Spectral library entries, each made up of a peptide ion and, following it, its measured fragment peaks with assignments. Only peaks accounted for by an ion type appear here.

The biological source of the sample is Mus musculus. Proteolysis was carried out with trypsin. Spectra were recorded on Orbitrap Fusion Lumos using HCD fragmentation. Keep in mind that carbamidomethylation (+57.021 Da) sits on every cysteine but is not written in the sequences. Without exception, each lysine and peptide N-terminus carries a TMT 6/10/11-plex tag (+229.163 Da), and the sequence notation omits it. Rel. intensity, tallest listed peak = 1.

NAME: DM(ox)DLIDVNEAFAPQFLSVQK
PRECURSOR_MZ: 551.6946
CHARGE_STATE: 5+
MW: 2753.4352
m/e	intensity	Annotation
120.081	0.53	immonium F
187.108	0.12	int(SV)
226.082	0.09	int(NE-H2O)
226.119	0.43	int(PQ)
230.170	0.21	cleaved tag
244.093	0.16	int(NE)
345.197	0.11	b1
373.187	0.24	int(PQF)
376.276	0.85	y1
486.270	0.08	int(PQFL)
487.308	0.26	y2-NH3
492.233	0.13	b2
504.335	0.78	y2
543.262	0.39	b3-CH4SO
603.403	0.22	y3
607.260	1.00	b3
690.435	0.53	y4
720.344	0.63	b4
803.520	0.20	y5
833.428	0.26	b5
884.457	0.17	b6-CH4SO
948.455	0.58	b6
950.588	0.22	y6
1047.524	0.16	b7
Posterior probability: 0.99

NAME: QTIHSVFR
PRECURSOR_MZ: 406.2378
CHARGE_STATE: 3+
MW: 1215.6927
m/e	intensity	Annotation
120.081	0.32	immonium F
158.093	0.18	y1-NH3
159.113	0.16	int(SV-CO)
175.119	0.38	y1
187.108	0.08	int(SV)
225.098	0.16	int(HS)
230.170	0.39	cleaved tag
305.161	0.33	y2-NH3
322.188	0.12	y2
324.167	0.06	int(HSV)
330.234	0.25	a1
358.229	0.98	b1
421.256	0.11	y3
431.282	0.30	a2
441.266	0.20	b2-H2O
459.277	1.00	b2
508.288	0.58	y4
544.366	0.17	a3
554.350	0.05	b3-H2O
572.361	0.19	b3
627.336	0.05	y5-H2O
645.347	0.16	y5
Posterior probability: 0.99

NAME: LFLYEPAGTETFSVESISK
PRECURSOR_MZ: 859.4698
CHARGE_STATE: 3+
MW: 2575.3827
m/e	intensity	Annotation
120.081	0.09	immonium F
136.076	0.04	immonium Y
169.097	0.03	int(PA)
226.119	0.04	int(PAG)
230.170	0.12	cleaved tag
343.255	0.07	b1
376.276	0.22	y1
463.308	0.48	y2
490.323	0.13	b2
576.393	0.13	y3
603.407	0.25	b3
663.424	0.24	y4
738.475	0.04	a4
766.470	0.27	b4
774.456	0.05	y5-H2O
792.467	0.27	y5
867.518	0.09	a5
891.535	0.07	y6
895.513	1.00	b5
978.567	0.10	y7
992.565	0.05	b6
1035.607	0.03	a7
1063.603	0.20	b7
1120.624	0.11	b8
1125.635	0.04	y8
1203.661	0.03	b9-H2O
1221.672	0.07	b9
1350.714	0.08	b10
1433.751	0.06	b11-H2O
Posterior probability: 0.99